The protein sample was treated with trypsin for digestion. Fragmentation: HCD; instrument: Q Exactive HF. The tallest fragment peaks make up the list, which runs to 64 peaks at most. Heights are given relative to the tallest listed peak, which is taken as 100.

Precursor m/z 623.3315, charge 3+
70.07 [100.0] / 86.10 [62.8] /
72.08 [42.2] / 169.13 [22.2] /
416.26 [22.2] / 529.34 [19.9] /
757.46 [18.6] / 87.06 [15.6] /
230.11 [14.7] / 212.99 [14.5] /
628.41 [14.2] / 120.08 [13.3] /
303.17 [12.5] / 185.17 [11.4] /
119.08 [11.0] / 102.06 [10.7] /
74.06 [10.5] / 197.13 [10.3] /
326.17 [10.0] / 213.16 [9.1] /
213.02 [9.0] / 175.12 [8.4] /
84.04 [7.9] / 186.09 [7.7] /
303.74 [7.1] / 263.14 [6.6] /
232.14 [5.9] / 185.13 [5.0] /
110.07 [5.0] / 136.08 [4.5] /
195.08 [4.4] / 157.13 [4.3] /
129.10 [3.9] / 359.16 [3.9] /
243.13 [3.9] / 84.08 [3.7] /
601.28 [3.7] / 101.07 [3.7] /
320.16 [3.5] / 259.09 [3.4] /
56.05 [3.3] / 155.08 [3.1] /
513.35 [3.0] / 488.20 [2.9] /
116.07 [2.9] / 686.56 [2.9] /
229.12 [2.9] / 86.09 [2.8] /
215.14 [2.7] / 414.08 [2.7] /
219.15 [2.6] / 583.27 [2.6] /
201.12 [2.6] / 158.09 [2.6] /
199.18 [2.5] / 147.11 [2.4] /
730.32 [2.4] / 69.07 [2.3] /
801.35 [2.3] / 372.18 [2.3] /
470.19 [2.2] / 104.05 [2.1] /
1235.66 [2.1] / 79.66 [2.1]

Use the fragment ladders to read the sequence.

The 3+ precursor ion, m/z 623.3315, has neutral mass 1866.973 Da.

y ladder, starting at 19.018 for water plus a proton, read from the C-terminus:
y1 175.12: +156.10 = R
y2 232.14: +57.02 = G
y3 303.17: +71.03 = A
y4 416.26: +113.09 = L/I
y5 529.34: +113.08 = L/I
y6 628.41: +99.07 = V
y7 757.46: +129.05 = E
What is left from the last y ion to MH+: 1110.52 = a stretch that the mass alone does not identify

With a proton (1.007) as the starting point, the b ladder from the N-terminus reads:
b2 230.11: +229.10 = possibly Q + T (order not shown)
b3 359.16: +129.05 = E
b4 488.20: +129.04 = E
b5 601.28: +113.08 = L/I
b6 730.32: +129.04 = E

Across the two ladders, b 730.32 to the complement of y 757.46: 381.21 = a stretch that the mass alone does not identify

Together the steps give [229.10 Da]EELE[381.21 Da]EVLLAGR, with each open stretch written as its mass. L is written for L/I.

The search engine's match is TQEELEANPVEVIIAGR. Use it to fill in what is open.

229.10: TQ, 229.106 by calculation
381.21: ANPV, 381.201 by calculation
Peptide mass: 1866.969 Da (calculated).

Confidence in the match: 0.99
Peaks accounted for: [(70.07, "Imm-P"), (72.08, "Imm-V"), (74.06, "a1"), (84.04, "Imm-E-H2O"), (86.10, "Imm-L/I"), (87.06, "Imm-N"), (101.07, "Imm-Q"), (102.06, "Imm-E"), (157.13, "internal-IA-CO"), (158.09, "y1-NH3"), (169.13, "internal-PV-CO"), (175.12, "y1"), (185.13, "internal-IA"), (185.17, "internal-VI-CO"), (186.09, "internal-AN"), (197.13, "internal-PV"), (201.12, "internal-VE-CO"), (213.16, "internal-VI"), (215.14, "internal-EL-CO"), (229.12, "internal-VE"), (230.11, "b2"), (232.14, "y2"), (243.13, "internal-EL"), (259.09, "internal-EE"), (303.17, "y3"), (326.17, "internal-PVE"), (359.16, "b3"), (372.18, "internal-EEL"), (416.26, "y4"), (470.19, "b4-H2O"), (488.20, "b4"), (529.34, "y5"), (583.27, "b5-H2O"), (601.28, "b5"), (628.41, "y6"), (730.32, "b6"), (757.46, "y7")]